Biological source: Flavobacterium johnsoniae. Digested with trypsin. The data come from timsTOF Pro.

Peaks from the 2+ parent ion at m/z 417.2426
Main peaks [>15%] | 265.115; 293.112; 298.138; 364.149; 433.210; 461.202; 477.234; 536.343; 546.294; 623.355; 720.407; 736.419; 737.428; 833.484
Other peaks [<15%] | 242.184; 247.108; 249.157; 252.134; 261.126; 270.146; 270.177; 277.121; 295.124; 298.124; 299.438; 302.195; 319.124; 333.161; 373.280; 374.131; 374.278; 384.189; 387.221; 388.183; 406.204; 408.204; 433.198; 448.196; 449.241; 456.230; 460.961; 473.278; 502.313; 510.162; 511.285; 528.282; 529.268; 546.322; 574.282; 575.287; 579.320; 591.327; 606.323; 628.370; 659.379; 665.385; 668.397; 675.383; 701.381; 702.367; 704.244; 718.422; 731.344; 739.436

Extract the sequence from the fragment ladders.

The uncharged mass of the precursor at m/z 417.2426 (2+) is 832.471 Da.

The y-ion series, read from the C-terminus, with a start of 19.018 (water plus a proton):
y 373.280: +354.262 = a gap, not read here
y 536.343: +163.063 = Y
y 665.385: +129.042 = E
y 736.419: +71.034 = A
From the last y ion up to MH+: 97.06 = P

With a proton (1.007) as the starting point, the b ladder from the N-terminus reads:
b 298.138: +297.131 = a gap, not read here
b 461.202: +163.064 = Y
b 574.282: +113.080 = L/I
Final b -> MH+ less water: 241.19 = perhaps K + L/I (order unknown)

These steps get as far as PAEYL[241.19 Da], leaving the gaps open. I and L are not distinguished.

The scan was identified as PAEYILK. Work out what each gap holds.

Gap 241.19 -> LK (241.179)
The peptide's calculated mass is 832.469 Da.

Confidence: very likely
Assignments: y3 373.280; y4 536.343; y5 665.385; y6 736.419; b3 298.138; b4 461.202; b5 574.282; y2-H2O 242.184; a3 270.146; a4 433.210; a5 546.294; internal AEY 364.149; internal AEYI 477.234